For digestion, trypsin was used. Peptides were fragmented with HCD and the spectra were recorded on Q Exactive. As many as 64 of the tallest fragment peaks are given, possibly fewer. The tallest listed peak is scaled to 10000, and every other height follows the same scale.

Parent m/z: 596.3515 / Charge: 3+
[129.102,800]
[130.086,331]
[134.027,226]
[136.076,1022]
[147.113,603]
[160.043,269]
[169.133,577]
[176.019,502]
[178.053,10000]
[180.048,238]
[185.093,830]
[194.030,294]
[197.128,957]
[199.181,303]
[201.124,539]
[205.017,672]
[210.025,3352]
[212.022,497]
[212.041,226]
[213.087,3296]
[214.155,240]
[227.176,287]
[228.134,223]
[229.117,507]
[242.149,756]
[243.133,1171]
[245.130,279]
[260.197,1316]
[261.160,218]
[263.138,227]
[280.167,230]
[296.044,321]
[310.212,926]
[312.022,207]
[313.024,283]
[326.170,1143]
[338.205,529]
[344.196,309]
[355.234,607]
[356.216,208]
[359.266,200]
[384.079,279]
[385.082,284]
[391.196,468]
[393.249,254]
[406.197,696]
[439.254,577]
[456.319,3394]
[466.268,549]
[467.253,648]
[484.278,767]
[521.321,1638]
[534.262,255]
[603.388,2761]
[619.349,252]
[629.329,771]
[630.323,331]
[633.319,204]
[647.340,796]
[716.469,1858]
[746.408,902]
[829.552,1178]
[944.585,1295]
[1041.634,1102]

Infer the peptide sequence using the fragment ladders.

For the precursor at m/z 596.3515 in charge state 3+, the neutral mass is 1786.033 Da.

For the y series, read from the C-terminus and start from water plus a proton (19.018):
y1 147.113: +128.095 = K
y2 260.197: +113.084 = L/I
y3 359.266: +99.069 = V
y4 456.319: +97.053 = P
y5 603.388: +147.069 = F
y6 716.469: +113.081 = L/I
y7 829.552: +113.083 = L/I
y8 944.585: +115.033 = D
y9 1041.634: +97.049 = P
From: last y ion; to: whole peptide (MH+); difference: 745.41 = a gap, left open

b-ion ladder, read starting at the N-terminus, from a single proton (1.007):
b2 242.149: +241.142 = a gap consistent with L/I + Q
b3 355.234: +113.085 = L/I
b4 484.278: +129.044 = E
b5 647.340: +163.062 = Y
b6 746.408: +99.068 = V

Together the steps give <gap 241.142>LEYVPDLLFPVLK, with each open stretch written as its mass. Mass does not tell L from I, so L stands for either.

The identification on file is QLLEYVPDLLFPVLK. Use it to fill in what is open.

QL weighs 241.143, for the gap of 241.142.
Calculated mass 1786.028 Da; observed 1786.033 Da.

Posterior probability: 99%
Annotated peaks: 456.319 -> y4, 213.087 -> int PD, 603.388 -> y5, 716.469 -> y6, 521.321 -> y9 2+, 260.197 -> y2, 944.585 -> y8, 829.552 -> y7, 243.133 -> int LE, 326.170 -> int PDL, 1041.634 -> y9, 136.076 -> imm. Y, 197.128 -> int VP, 310.212 -> int PVL, 746.408 -> b6, 185.093 -> int PD-CO, 129.102 -> y1-H2O, 647.340 -> b5, 629.329 -> b5-H2O, 484.278 -> b4, 242.149 -> b2, 406.197 -> int LEY, 467.253 -> b4-NH3, 355.234 -> b3, 147.113 -> y1, 169.133 -> int VP-CO, 439.254 -> int PDLL, 466.268 -> b4-H2O, 201.124 -> int DL-CO, 338.205 -> b3-NH3, 229.117 -> int DL, 130.086 -> y1-NH3, 344.196 -> int FPV, 199.181 -> int LL-CO, 227.176 -> int LL, 245.130 -> int FP, 619.349 -> a5, 214.155 -> a2, 263.138 -> int YV, 261.160 -> int LF, 356.216 -> int LLE, 359.266 -> y3